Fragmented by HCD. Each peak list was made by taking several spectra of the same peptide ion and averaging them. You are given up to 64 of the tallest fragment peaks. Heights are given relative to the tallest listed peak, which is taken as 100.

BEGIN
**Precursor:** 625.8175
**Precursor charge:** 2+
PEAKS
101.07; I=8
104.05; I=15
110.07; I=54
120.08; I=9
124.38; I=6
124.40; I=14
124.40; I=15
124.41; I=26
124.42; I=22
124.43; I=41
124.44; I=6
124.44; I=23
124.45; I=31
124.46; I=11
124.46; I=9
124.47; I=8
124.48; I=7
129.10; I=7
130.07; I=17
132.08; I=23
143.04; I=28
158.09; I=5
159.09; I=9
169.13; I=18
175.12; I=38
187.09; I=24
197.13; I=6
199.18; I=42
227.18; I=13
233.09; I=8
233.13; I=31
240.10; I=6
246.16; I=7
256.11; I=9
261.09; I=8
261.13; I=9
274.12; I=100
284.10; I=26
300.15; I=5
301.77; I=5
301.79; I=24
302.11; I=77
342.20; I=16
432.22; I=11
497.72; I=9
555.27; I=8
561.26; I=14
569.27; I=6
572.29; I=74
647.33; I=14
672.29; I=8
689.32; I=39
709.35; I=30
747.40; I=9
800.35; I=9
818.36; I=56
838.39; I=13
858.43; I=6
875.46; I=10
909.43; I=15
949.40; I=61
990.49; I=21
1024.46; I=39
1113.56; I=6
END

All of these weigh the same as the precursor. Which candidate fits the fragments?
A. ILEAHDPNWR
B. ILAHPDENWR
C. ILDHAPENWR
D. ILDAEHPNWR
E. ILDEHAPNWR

ILDAEHPNWR, option D. Matching the b and y ions to the spectrum gives 5 for A, 5 for B, 7 for C, 9 for D and 7 for E.

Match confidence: 99%
Fragment assignments:
- y1, 175.12
- y4, 572.29
- y5, 709.35
- y6, 838.39
- y7, 909.43
- y8, 1024.46
- y9(2+), 569.27
- b2, 227.18
- b3, 342.20
- y1-NH3, 158.09
- y4-NH3, 555.27
- a2, 199.18
- int. LDA, 300.15
- imm. H, 110.07
- imm. W, 159.09